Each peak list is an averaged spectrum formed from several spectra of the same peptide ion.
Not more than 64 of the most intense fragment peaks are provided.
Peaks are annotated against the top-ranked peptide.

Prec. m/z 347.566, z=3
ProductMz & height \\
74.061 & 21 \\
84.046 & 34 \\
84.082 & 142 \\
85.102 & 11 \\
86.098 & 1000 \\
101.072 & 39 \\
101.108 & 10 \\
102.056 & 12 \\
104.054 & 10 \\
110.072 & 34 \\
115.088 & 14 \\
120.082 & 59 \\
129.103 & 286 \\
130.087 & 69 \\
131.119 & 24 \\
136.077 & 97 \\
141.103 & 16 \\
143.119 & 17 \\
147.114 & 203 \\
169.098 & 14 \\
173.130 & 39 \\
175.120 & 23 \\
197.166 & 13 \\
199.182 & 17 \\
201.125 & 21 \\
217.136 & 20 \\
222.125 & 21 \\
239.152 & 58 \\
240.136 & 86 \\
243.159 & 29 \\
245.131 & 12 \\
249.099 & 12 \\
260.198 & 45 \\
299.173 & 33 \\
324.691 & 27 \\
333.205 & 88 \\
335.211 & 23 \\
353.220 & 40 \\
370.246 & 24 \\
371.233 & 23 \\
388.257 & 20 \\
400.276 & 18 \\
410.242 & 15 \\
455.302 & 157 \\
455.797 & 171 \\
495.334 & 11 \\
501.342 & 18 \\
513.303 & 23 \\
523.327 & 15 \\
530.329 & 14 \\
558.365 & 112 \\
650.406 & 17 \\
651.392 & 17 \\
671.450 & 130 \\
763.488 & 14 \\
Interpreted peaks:
  147.114 y1
  74.061 y1++
  260.198 y2
  388.257 y3
  501.342 y4
  558.365 y5
  671.450 y6
  400.276 y7++
  370.246 b3
  129.103 y1-H2O
  130.087 y1-NH3
  371.233 y3-NH3
  455.797 y8-NH3++
  353.220 b3-NH3
  523.327 b5-NH3
  763.488 b7-H2O
  299.173 internal GLQ
  84.046 imm(Q-NH3)
  84.082 imm(K-NH3)
  86.098 imm(L/I)
  101.072 imm(Q)
  101.108 imm(K)
Interpretation: IQKLGLQIK
P(correct): 99%
Formula: C48H89N13O12
Monoisotopic mass: 1039.6754 Da
Share of listed intensity explained: 70%
Organism: Escherichia coli
Stretches of unproven order: I1-Q2

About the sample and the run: The analysed material came from Escherichia coli. Dissociation method: HCD.